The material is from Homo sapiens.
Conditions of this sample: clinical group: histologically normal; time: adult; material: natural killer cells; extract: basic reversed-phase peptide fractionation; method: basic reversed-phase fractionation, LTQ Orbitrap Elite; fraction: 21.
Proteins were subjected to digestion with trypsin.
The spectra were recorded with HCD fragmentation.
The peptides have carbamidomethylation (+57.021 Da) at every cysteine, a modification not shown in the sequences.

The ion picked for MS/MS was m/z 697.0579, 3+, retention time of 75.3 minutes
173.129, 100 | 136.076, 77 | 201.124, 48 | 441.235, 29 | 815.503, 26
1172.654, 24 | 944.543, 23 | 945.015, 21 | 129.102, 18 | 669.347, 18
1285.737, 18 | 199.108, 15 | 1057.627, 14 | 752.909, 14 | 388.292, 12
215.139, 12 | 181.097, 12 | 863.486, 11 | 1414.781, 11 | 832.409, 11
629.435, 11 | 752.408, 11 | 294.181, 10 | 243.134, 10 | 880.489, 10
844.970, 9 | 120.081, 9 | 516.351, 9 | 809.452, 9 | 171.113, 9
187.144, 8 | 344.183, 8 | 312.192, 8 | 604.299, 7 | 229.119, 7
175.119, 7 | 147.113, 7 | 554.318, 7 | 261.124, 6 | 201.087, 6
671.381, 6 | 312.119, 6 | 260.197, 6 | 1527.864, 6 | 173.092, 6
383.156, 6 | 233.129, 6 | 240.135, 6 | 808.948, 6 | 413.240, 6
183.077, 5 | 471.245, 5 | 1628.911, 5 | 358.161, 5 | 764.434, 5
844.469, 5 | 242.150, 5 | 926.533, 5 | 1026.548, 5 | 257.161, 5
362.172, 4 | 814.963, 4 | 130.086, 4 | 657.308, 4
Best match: SIYPTLEIDIEGELQKLK, 0.90
PTMs: none | Elemental formula: C95H157N21O31 | Calculated mass: 2088.1354 Da | Error: +7.9 ppm | Explained intensity: 81% | Backbone bonds with an ion: 15 of 17 | Protein: Adenylosuccinate synthetase isozyme 2 (ADSS2, P30520) | Taxon: Homo sapiens | Precursor neutral mass: 2088.152 Da | Order not shown by the fragments: S1-I2, G12-E13
What each peak is:
173.129, 100 "a2" | 136.076, 77 "immonium Y" | 201.124, 48 "b2" | 441.235, 29 "int. PTLE" | 815.503, 26 "y7"
1172.654, 24 "y10" | 944.543, 23 "y8" | 945.015, 21 "y16++" | 129.102, 18 "y1-H2O" | 669.347, 18 "int. PTLEID"
1285.737, 18 "y11" | 199.108, 15 "int. PT" | 1057.627, 14 "y9" | 752.909, 14 "?" | 388.292, 12 "y3"
215.139, 12 "int. TL" | 181.097, 12 "int. PT-H2O" | 863.486, 11 "y15++" | 1414.781, 11 "y12" | 832.409, 11 "?"
629.435, 11 "y5" | 752.408, 11 "?" | 294.181, 10 "int. PTL-H2O" | 243.134, 10 "int. LE" | 880.489, 10 "?"
844.970, 9 "?" | 120.081, 9 "?" | 516.351, 9 "y4" | 809.452, 9 "?" | 171.113, 9 "int. PT-CO"
187.144, 8 "int. TL-CO" | 344.183, 8 "int. TLE" | 312.192, 8 "int. PTL" | 604.299, 7 "?" | 229.119, 7 "int. ID"
175.119, 7 "?" | 147.113, 7 "y1" | 554.318, 7 "int. PTLEI" | 261.124, 6 "int. YP" | 201.087, 6 "?"
671.381, 6 "?" | 312.119, 6 "?" | 260.197, 6 "y2" | 1527.864, 6 "y13" | 173.092, 6 "?"
383.156, 6 "?" | 233.129, 6 "int. YP-CO" | 240.135, 6 "?" | 808.948, 6 "?" | 413.240, 6 "?"
183.077, 5 "?" | 471.245, 5 "int. LEID" | 1628.911, 5 "y14" | 358.161, 5 "int. EID" | 764.434, 5 "y13++"
844.469, 5 "?" | 242.150, 5 "int. LQ" | 926.533, 5 "y8-H2O" | 1026.548, 5 "?" | 257.161, 5 "int. QK"
362.172, 4 "int. YPT" | 814.963, 4 "y14++" | 130.086, 4 "y1-NH3" | 657.308, 4 "?"